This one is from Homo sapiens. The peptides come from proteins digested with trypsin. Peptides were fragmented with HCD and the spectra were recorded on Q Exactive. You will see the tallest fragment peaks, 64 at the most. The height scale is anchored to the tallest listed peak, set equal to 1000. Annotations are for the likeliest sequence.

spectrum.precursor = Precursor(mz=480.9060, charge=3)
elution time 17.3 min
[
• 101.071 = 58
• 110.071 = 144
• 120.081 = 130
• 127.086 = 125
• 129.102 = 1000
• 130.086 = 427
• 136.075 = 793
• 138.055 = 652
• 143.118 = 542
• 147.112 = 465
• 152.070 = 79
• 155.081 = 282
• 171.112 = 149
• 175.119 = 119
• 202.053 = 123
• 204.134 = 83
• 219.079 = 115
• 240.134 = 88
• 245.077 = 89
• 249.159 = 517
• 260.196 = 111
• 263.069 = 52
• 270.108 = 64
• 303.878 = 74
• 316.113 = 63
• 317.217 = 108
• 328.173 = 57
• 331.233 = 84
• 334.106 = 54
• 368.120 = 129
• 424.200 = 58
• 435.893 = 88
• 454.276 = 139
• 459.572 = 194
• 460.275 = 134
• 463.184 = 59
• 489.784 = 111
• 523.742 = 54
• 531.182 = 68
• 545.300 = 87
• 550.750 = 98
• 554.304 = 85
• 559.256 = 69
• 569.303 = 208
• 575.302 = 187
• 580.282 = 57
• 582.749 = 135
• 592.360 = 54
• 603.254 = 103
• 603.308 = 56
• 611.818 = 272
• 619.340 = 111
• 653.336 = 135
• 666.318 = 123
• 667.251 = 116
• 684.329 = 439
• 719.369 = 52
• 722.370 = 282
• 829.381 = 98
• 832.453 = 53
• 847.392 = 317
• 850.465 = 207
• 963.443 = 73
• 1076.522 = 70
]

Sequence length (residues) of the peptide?
The peptide has 12 residues.

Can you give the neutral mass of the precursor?
Result 1439.696 Da; calc: (m/z − 1.00728) × 3.

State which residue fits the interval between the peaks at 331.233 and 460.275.
Observed difference: 129.042. Matching residue: glutamate (E). Residue mass: 129.043.

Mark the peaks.
y1 at 147.112, y2 at 260.196, y3 at 331.233, y4 at 460.275, y5 at 575.302, y6 at 722.370, y7 at 850.465, y8^2+ at 489.784, y9^2+ at 554.304, y10^2+ at 611.818, b2 at 219.079, b3 at 334.106, y1-H2O at 129.102, y1-NH3 at 130.086, y7-H2O at 832.453, y9-H2O^2+ at 545.300, y10-NH3^2+ at 603.308, b2-CH4SO at 155.081, b3-CH4SO at 270.108, b10-NH3^2+ at 582.749, p-CH4SO^3+ at 459.572, internal DEA at 316.113, internal FDEA at 463.184, imm. F at 120.081

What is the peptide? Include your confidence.
AM(ox)DEKKFDEALK
Match confidence: 0.99
Also possible: none found